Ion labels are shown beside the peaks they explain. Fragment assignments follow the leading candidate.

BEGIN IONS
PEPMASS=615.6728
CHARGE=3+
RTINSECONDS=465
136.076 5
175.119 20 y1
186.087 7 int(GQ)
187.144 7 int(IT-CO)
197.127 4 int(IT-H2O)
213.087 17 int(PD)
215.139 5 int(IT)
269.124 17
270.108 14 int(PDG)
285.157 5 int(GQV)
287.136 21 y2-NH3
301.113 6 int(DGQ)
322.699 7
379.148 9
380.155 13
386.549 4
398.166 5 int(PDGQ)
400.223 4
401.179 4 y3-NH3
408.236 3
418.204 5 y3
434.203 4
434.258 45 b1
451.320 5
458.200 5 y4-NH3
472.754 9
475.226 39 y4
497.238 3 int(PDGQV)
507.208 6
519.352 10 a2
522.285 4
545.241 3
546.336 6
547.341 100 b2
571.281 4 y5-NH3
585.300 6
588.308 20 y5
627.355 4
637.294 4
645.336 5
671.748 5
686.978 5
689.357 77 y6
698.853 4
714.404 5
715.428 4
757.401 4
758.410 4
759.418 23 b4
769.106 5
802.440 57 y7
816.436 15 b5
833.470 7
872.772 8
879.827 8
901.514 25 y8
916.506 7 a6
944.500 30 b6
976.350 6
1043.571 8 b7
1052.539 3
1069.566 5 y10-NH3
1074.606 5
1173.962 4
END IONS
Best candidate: [TMTpro]-ELPDGQVITIGNER
Posterior probability: 0.99
Not ruled out: n/a
Modified residues: a TMTpro tag on the N-terminus
Calculated mass: 1843.9964 Da
Specificity: one end was not made by the enzyme
Residues the ladder does not order: P3-D4, N12-E13

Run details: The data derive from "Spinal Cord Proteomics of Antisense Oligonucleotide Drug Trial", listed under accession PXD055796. Species sampled: Homo sapiens. Recorded for this sample: run type: fraction series; material: spinal cord tissue; extract: high-pH reversed-phase peptide fraction; fraction: 58. Protease: trypsin. Instrument used: Orbitrap Astral. Fragmentation used: HCD.